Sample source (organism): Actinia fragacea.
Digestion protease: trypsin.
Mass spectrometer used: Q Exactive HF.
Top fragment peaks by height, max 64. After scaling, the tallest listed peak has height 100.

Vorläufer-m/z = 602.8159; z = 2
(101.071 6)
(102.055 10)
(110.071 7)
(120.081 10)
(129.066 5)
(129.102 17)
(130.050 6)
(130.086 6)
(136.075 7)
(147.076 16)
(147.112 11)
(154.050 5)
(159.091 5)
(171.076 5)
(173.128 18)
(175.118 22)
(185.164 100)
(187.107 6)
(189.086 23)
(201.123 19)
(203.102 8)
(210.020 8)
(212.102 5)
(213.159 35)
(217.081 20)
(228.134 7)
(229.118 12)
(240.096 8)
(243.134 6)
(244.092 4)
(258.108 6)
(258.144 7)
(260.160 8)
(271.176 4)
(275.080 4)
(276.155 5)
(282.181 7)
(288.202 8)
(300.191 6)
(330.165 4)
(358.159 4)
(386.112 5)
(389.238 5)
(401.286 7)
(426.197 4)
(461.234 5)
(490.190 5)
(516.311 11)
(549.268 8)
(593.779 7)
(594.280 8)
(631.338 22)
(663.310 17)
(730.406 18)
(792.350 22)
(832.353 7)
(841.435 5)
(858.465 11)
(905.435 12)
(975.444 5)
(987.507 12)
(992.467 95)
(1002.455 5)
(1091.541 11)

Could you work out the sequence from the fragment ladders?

The 2+ precursor ion, m/z 602.8159, has neutral mass 1203.617 Da.

The y series goes from the C-terminus, and its starting value is water plus a proton (19.018):
y1 147.112: +128.094 = K
y2 276.155: +129.043 = E
y3 389.238: +113.083 = L/I
y4 549.268: +160.030 = C(+57.02)
y5 663.310: +114.042 = N
y6 792.350: +129.040 = E
y7 905.435: +113.085 = L/I
y8 992.467: +87.032 = S
y9 1091.541: +99.074 = V
MH+ minus the last y ion: 113.08 = L/I

From a start of one proton (1.007), the b ions read from the N-terminal end:
b2 213.159: +212.152 = a mass that would fit L/I + V
b3 300.191: +87.032 = S

So the match is IVSLENC[Carbamidomethyl]LEK, and its mass works out to 1203.617 Da. The steps do not tell L from I, so the letters chosen there are not shown by the ladders.

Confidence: near certain, 99%
What each peak is: [(185.164, "a2"), (992.467, "y8"), (213.159, "b2"), (792.350, "y6"), (201.123, "int(SL)"), (173.128, "int(SL-CO)"), (129.102, "y1-H2O"), (663.310, "y5"), (905.435, "y7"), (1091.541, "y9"), (147.112, "y1"), (102.055, "Imm-E"), (549.268, "y4"), (282.181, "b3-H2O"), (258.144, "y2-H2O"), (130.086, "y1-NH3"), (187.107, "int(VS)"), (300.191, "b3"), (243.134, "int(LE)"), (276.155, "y2"), (975.444, "y8-NH3"), (389.238, "y3"), (244.092, "int(EN)"), (330.165, "int(SLE)"), (275.080, "int(NC[Carbamidomethyl])")]